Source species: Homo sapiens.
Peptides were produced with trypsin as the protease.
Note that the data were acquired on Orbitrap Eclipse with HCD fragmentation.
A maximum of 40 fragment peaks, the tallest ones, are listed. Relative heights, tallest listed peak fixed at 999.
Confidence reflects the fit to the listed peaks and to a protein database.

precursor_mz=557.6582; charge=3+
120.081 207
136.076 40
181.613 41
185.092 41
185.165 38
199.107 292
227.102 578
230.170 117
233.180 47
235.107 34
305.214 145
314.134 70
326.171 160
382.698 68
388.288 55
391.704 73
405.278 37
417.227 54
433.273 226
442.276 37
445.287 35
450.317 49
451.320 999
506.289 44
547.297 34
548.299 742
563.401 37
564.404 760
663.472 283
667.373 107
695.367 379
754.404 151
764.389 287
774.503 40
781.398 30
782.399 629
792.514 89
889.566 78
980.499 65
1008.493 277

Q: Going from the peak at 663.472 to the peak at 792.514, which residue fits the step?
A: The difference is 129.042, which corresponds to glutamate (E), residue mass 129.043.

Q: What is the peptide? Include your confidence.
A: [TMTpro]-QDFSPEVLK[TMTpro] (prob. 99%)

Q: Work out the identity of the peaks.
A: y(1) at 451.320, y(2) at 564.404, y(3) at 663.472, y(4) at 792.514, y(5) at 889.566, y(5)++ at 445.287, b(1) at 433.273, b(2) at 548.299, b(3) at 695.367, b(4) at 782.399, b(6) at 1008.493, y(4)-H2O at 774.503, b(4)-H2O at 764.389, a(1) at 405.278, a(3) at 667.373, a(4) at 754.404, a(6) at 980.499, internal SP at 185.092, internal PE-CO at 199.107, internal PE at 227.102, internal FS at 235.107, internal SPE at 314.134, internal PEV at 326.171, imm F at 120.081, intact tag at 305.214